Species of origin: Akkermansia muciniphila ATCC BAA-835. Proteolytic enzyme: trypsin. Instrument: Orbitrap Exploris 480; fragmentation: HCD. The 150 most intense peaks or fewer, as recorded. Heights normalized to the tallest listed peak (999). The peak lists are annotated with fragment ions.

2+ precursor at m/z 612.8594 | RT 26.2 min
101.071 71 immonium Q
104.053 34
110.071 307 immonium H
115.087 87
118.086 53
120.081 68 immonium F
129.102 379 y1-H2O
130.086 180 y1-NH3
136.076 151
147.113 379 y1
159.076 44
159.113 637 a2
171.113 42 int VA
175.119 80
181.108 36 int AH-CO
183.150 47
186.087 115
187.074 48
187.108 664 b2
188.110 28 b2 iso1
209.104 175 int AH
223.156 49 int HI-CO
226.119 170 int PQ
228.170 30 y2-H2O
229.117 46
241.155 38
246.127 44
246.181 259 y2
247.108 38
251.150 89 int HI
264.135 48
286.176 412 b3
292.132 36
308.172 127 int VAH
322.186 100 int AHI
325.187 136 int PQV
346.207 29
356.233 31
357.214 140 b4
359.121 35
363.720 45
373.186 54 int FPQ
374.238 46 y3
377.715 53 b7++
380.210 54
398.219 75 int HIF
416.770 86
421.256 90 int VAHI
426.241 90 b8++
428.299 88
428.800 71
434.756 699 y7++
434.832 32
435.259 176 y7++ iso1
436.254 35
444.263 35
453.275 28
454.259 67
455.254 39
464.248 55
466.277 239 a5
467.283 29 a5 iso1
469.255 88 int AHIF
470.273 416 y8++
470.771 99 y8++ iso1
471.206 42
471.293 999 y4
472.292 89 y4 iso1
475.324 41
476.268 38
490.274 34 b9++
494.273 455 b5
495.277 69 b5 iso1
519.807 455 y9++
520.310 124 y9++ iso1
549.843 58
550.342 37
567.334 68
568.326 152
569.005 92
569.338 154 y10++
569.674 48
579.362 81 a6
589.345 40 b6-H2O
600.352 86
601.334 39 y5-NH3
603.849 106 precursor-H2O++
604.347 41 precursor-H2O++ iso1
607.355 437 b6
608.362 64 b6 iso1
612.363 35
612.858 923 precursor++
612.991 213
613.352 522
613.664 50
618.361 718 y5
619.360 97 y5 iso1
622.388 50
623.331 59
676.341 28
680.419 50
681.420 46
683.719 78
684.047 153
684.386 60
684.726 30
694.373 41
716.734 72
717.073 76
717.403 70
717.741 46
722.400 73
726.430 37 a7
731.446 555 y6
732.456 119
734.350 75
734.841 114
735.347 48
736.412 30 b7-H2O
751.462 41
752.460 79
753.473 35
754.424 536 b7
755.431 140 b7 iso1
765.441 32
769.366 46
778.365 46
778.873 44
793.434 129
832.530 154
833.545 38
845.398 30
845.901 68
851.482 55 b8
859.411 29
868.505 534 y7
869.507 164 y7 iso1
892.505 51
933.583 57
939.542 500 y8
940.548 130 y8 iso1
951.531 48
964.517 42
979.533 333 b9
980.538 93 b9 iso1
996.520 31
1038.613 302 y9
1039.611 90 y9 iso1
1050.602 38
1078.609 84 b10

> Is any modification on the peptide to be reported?
The answer is no.

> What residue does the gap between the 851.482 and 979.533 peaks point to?
Difference 128.051, in line with glutamine (Q) (residue mass 128.059).

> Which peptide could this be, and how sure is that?
SVVAHIFPQVK, very strong, 99%

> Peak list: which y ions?
y1, y2, y3, y4, y5, y6, y7, y8, y9 and y10.